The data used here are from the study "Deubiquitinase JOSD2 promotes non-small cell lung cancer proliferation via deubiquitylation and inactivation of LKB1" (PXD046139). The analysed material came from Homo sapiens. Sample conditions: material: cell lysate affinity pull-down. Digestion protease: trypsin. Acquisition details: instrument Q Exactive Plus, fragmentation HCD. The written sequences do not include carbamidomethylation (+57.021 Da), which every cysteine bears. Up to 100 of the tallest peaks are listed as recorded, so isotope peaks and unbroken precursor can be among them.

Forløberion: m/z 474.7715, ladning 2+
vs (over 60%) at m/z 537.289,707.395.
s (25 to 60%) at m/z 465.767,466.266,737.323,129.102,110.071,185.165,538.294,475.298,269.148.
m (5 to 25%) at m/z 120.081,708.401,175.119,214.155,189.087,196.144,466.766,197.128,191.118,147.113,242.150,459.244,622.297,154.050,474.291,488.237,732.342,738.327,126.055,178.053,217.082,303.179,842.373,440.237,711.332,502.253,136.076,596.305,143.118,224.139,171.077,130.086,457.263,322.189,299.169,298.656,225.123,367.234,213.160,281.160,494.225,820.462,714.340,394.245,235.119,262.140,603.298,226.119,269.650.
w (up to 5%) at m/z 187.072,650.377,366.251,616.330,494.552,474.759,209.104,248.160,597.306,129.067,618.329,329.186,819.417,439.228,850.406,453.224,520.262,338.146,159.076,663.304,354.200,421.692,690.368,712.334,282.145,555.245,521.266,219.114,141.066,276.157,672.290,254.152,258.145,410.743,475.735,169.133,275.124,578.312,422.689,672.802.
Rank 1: QLGLPHQR
Assignment confidence: firm
Close rivals: none
Formula: C41H69N15O11
Precursor mass error: -1.7 ppm
Matched intensity: 46%
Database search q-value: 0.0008
Protein: Probable ATP-dependent RNA helicase DDX27 (DDX27, Q96GQ7)
Marked peaks: 537.289 [y4], 707.395 [y6], 465.767 [precursor-H2O²⁺], 466.266 [precursor-H2O²⁺ isotope], 110.071 [imm H], 538.294 [y4 isotope], 269.148 [y4²⁺], 708.401 [y6 isotope], 175.119 [y1], 214.155 [a2], 466.766 [precursor-H2O²⁺ 2nd isotope], 242.150 [b2], 303.179 [y2], 440.237 [y3], 224.139 [b2-H2O], 299.169 [b3], 225.123 [b2-NH3], 281.160 [b3-H2O], 394.245 [b4-H2O], 235.119 [int. PH], 269.650 [y4²⁺ isotope], 650.377 [y5], 520.262 [y4-NH3], 354.200 [y6²⁺], 690.368 [y6-NH3], 282.145 [b3-NH3], 410.743 [y7²⁺]